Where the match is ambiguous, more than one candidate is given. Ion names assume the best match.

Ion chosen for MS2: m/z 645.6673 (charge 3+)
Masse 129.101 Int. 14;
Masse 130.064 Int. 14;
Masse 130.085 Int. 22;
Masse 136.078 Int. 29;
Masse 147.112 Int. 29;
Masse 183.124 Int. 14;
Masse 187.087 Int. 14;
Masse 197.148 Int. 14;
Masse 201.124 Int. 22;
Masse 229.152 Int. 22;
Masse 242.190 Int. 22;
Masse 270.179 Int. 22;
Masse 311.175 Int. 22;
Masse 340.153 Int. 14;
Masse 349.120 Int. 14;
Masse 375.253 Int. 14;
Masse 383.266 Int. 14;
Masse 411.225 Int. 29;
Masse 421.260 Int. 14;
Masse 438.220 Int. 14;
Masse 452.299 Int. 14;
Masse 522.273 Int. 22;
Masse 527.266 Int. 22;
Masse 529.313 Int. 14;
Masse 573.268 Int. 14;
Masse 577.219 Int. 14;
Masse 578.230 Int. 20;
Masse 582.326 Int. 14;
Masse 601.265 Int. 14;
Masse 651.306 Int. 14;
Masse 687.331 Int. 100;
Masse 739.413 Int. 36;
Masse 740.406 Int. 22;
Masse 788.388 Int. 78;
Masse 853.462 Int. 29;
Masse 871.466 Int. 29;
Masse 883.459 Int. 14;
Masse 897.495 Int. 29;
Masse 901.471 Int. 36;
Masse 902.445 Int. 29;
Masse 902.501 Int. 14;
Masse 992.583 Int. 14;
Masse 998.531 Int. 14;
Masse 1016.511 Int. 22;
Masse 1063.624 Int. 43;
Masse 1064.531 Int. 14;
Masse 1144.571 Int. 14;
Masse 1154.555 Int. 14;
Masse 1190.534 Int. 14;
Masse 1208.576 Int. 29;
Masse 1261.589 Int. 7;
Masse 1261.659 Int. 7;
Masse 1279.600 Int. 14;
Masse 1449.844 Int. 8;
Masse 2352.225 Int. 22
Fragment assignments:
147.112 y1
411.225 y3
687.331 y5
788.388 y6
901.471 y7
1064.531 y8
1208.576 y10
1279.600 y11
270.179 b3
383.266 b4
871.466 b9
130.085 y1-NH3
883.459 y7-H2O
1261.589 y11-H2O
853.462 b9-H2O
1016.511 b10-H2O
129.101 a2
242.190 a3
201.124 internal-IS
136.078 imm Y
Potential peptides: {"VGLISWAGSYLTFETYK": "99%"}
Calculated monoisotopic mass: 1933.9826 Da
Precursor error: -1.3 ppm
Bonds covered: 10 of 16
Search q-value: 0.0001
Residues whose order the peaks leave open: V1-L3, S5-W6, G8-S9, F13-E14, T15-Y16

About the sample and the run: Species sampled: Sus scrofa domesticus. Sperm pellets extracted in urea/thiourea/CHAPS buffer, cleaned by 1D SDS-PAGE, in-gel trypsin digestion; nanoLC C18 180 min gradient on TripleTOF 5600, data-dependent acquisition for the spectral library and SWATH for quantification. Enzymatic digestion was performed using trypsin. The peptides were measured on TripleTOF 5600.